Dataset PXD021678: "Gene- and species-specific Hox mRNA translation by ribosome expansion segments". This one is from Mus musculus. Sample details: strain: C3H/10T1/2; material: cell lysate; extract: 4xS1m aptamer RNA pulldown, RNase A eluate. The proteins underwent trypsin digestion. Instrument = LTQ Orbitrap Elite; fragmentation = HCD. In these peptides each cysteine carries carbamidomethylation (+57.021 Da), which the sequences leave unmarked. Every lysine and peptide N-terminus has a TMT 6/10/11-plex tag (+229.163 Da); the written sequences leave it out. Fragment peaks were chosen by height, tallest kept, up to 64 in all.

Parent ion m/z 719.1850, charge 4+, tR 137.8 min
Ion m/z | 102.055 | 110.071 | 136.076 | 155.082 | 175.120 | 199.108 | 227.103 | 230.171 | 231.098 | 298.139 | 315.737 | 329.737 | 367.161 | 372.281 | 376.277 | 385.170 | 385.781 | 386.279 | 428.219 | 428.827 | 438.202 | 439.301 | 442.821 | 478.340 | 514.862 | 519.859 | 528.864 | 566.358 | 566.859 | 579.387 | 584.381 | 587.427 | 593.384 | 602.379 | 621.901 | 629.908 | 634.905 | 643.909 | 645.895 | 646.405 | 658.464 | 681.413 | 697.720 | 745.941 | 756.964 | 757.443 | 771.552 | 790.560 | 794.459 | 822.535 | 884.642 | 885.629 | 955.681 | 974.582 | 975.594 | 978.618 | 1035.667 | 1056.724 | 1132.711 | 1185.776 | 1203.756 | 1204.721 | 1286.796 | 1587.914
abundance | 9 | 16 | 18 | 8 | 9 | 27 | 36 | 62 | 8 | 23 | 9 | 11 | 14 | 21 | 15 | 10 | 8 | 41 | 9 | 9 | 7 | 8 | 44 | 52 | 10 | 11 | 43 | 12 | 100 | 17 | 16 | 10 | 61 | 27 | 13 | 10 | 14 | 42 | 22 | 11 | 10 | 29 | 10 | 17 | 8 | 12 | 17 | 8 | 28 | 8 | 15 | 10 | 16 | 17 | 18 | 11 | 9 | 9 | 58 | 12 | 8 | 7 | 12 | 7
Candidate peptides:
1. KALLATETPEASAPGTSGKK - 99%
PTMs: only the fixed ones
Elemental formula: C116[13C]16H225N27[15N]4O38
Precursor error: +2.2 ppm
Matched intensity: 78%
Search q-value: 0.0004
Protein's organism: Mus musculus
Marked peaks: 566.859 y7(2+), 230.171 tag ion, 593.384 b7(2+), 1132.711 y7, 478.340 b5(2+), 442.821 b4(2+), 528.864 b6(2+), 643.909 b8(2+), 386.279 b3(2+), 227.103 PE internal, 681.413 y10(2+), 794.459 y12(2+), 602.379 y8(2+), 199.108 TP internal, 298.139 PEA internal, 645.895 y9(2+), 771.552 b3, 745.941 y11(2+), 955.681 b5, 584.381 b7-H2O(2+), 376.277 y1, 884.642 b4, 634.905 b8-H2O(2+), 1185.776 b7, 1286.796 b8, 757.443 PGTSGK internal, 519.859 b6-H2O(2+), 329.737 b2(2+), 658.464 b2, 587.427 b1, 385.170 PEAS internal, 1056.724 b6, 1035.667 y6, 102.055 imm E, 1203.756 y8, 790.560 y3, 231.098 TE internal, 756.964 b10(2+), 439.301 y4(2+), 155.082 PG internal, 1587.914 y12